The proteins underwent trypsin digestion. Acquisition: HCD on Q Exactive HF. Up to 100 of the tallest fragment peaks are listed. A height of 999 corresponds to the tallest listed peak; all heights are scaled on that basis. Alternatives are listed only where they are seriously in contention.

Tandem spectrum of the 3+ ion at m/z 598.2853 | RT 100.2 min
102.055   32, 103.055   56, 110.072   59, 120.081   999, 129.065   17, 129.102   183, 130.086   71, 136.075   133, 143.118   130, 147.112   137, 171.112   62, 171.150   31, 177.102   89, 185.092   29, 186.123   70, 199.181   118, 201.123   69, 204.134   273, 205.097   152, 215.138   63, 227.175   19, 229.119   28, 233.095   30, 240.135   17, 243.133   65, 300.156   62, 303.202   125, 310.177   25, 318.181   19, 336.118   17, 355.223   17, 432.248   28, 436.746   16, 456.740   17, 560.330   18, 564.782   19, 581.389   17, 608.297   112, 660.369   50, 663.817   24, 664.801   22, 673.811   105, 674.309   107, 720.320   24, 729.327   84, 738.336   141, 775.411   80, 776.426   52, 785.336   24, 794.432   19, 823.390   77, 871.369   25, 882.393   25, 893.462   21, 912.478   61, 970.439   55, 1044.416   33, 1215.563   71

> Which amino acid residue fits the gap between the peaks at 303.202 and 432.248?
The two peaks differ by 129.046; this matches glutamate (E), residue mass 129.043.

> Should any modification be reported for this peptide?
No.

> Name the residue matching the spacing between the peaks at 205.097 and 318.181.
The gap amounts to 113.084; the matching residue is leucine or isoleucine (L/I) at residue mass 113.084.

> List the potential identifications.
FGIEMSTDHTLEEVGK, confident, 99%

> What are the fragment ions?
y1 147.112, y2 204.134, y3 303.202, y4 432.248, y7 775.411, y8 912.478, y8^2+ 456.740, y10^2+ 564.782, y11^2+ 608.297, y12^2+ 673.811, y13^2+ 738.336, y15^2+ 823.390, b2 205.097, b3 318.181, y1-18 129.102, y1-17 130.086, y2-18 186.123, y12-18^2+ 664.801, y13-18^2+ 729.327, a2 177.102, GI-28 internal 143.118, GI internal 171.112, EV-28 internal 201.123, TL internal 215.138, EV internal 229.119, IE internal 243.133, GIE internal 300.156, imm. E 102.055, imm. H 110.072, imm. F 120.081, y12^2+ isotope 674.309